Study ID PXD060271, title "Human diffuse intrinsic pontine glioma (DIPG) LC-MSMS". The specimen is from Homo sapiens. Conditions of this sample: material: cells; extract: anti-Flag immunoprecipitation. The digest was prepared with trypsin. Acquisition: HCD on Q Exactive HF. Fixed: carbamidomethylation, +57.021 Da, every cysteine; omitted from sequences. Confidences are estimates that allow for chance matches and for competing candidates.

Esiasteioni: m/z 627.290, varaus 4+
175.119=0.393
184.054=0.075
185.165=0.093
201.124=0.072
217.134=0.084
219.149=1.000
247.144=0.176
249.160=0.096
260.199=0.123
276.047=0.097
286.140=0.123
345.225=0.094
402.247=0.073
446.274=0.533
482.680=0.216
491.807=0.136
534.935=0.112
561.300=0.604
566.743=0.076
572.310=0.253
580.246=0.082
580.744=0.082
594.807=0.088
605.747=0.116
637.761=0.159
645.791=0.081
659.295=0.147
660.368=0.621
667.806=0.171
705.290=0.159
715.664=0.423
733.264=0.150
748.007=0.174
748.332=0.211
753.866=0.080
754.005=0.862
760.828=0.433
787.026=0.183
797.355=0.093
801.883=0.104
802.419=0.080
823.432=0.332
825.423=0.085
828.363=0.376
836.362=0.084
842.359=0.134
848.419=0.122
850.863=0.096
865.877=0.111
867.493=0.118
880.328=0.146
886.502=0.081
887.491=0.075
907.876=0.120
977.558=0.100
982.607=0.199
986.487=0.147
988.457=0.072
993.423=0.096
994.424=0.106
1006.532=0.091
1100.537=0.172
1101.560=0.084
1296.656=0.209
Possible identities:
1. FVDGLMIHSGDPVNYYVDTAVR, carrying a calcium ion in place of two protons (+37.947 Da) at an undetermined site | 0.90
Species: Homo sapiens
Annotation:
- 175.119: y1+
- 345.225: y3+
- 446.274: y4+
- 561.300: y5+
- 660.368: y6+
- 823.432: y7+
- 986.487: y8+
- 1100.537: y9+
- 1296.656: y11+
- 865.877: y15++
- 715.664: y19+++
- 754.005: y20+++
- 787.026: y21+++
- 247.144: b2+
- 605.747: b11++
- 760.828: b14++
- 842.359: b15++
- 219.149: a2+
- 286.140: internal-DGL